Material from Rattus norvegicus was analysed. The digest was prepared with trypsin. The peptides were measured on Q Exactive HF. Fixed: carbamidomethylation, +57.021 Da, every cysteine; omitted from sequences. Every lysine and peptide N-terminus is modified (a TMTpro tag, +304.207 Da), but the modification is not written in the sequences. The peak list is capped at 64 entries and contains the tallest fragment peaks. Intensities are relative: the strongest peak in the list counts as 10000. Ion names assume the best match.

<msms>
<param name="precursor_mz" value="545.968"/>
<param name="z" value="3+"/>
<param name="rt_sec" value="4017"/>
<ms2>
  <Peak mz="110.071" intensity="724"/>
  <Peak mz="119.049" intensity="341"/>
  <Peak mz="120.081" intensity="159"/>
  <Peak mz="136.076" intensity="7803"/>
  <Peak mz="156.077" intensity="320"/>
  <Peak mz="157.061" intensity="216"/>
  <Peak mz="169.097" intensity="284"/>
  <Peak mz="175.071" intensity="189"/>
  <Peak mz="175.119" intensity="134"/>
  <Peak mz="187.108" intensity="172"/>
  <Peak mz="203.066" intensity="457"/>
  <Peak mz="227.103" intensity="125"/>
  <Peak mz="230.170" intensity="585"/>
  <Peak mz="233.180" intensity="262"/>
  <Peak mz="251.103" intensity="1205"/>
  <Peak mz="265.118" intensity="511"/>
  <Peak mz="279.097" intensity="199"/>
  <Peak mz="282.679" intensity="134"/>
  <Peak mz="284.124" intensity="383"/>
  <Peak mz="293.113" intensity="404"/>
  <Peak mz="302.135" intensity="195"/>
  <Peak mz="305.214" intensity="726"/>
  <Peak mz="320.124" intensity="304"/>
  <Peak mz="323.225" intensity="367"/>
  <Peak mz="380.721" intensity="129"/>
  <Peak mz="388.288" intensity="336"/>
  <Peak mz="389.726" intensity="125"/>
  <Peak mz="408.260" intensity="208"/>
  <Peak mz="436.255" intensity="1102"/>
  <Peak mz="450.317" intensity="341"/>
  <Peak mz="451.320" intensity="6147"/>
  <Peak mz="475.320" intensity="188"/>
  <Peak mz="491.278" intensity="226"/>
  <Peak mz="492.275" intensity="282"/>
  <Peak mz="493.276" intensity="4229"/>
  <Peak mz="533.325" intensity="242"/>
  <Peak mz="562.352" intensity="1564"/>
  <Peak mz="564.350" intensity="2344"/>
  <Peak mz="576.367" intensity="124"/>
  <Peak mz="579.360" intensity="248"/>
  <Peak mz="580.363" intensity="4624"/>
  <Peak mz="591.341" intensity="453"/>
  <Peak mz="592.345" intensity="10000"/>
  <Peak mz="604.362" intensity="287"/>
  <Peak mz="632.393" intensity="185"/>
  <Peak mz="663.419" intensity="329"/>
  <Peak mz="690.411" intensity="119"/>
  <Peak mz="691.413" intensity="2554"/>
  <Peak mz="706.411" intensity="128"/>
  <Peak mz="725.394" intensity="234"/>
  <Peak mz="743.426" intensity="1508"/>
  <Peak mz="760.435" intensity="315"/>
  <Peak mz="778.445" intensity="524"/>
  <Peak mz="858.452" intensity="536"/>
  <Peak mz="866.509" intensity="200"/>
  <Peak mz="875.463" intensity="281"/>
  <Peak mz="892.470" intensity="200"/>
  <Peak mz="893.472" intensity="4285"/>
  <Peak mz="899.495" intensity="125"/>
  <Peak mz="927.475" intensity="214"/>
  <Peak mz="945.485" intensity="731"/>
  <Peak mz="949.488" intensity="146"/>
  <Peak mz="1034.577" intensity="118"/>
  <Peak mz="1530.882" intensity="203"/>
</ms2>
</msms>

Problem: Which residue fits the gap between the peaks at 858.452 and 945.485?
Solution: Spacing 87.033 -> serine (S), residue mass 87.032.

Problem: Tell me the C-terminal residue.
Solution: Lysine, i.e. K.

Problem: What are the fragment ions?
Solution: 136.08 imm. Y; 169.10 internal-VS-H2O; 175.07 internal-SD-CO; 187.11 internal-VS; 203.07 internal-SD; 251.10 internal-DY-CO; 265.12 internal-YE-CO; 279.10 internal-DY; 284.12 internal-VSD-H2O; 293.11 internal-YE; 302.14 internal-VSD; 305.21 intact tag; 408.26 a1; 436.26 b1; 451.32 y1; 493.28 b2; 562.35 y2-H2O; 564.35 a3; 580.36 y2; 592.35 b3; 663.42 a4; 691.41 b4; 743.43 y3; 760.44 b5-H2O; 778.45 b5; 858.45 y4; 875.46 b6-H2O; 893.47 b6; 927.48 y5-H2O; 945.49 y5

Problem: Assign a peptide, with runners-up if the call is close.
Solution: MGVVSDYEK 99%

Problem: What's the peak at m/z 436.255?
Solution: m/z 436.255 is assigned as b1, that is, the first residue (M), charge 1+.

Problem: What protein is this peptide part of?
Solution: Ubiquitin-like modifier-activating enzyme 5 (Uba5, Q5M7A4), residues 60 to 68.

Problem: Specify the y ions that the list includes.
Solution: y1, y2, y3, y4 and y5.